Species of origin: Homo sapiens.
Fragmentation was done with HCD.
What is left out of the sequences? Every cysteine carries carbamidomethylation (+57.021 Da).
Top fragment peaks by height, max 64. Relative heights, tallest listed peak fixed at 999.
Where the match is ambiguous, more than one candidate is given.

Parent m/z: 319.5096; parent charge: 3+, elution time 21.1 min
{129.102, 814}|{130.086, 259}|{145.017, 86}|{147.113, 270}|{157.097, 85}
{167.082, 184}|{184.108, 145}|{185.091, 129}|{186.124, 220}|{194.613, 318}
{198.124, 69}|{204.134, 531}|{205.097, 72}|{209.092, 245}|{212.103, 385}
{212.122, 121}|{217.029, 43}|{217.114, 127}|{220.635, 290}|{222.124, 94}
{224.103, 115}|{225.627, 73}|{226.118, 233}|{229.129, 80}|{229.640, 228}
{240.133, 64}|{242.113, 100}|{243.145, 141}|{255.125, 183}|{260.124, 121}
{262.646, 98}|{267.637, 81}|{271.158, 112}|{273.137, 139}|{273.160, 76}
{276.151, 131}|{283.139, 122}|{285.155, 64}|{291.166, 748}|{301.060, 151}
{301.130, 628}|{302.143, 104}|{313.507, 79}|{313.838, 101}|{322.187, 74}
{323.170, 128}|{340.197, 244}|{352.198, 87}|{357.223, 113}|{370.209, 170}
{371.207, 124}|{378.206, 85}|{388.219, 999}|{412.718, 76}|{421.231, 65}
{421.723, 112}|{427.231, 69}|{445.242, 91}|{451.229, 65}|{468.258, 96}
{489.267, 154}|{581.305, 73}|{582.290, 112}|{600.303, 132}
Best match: PNKQTPSGK, very strong
Chemical formula: C40H69N13O14
Monoisotopic mass: 955.5087 Da
Mass error: -1.8 ppm
Bonds covered: 7 of 8
Protein's organism: Homo sapiens
Residues the ladder does not order: P1-N2
What each peak is:
mz,ion
388.219,y4+
129.102,y1-H2O+
291.166,y3+
204.134,y2+
212.103,b2+
194.613,y4++
147.113,y1+
130.086,y1-NH3+
340.197,b3+
226.118,b4-NH3++
186.124,y2-H2O+
167.082,int PS-H2O
370.209,y4-H2O+
489.267,y5+
184.108,a2+
243.145,int NK
600.303,y6-NH3+
276.151,b5-H2O++
185.091,int PS
323.170,b3-NH3+
371.207,int NKQ
224.103,int PSG-H2O
421.723,y8-NH3++
313.838,precursor-NH3+++
242.113,int PSG
468.258,b4+
157.097,int PS-CO
313.507,precursor-H2O+++
273.160,y3-H2O+
322.187,b3-H2O+
225.627,b4-H2O++
451.229,b4-NH3+
421.231,y8-H2O++
285.155,b5++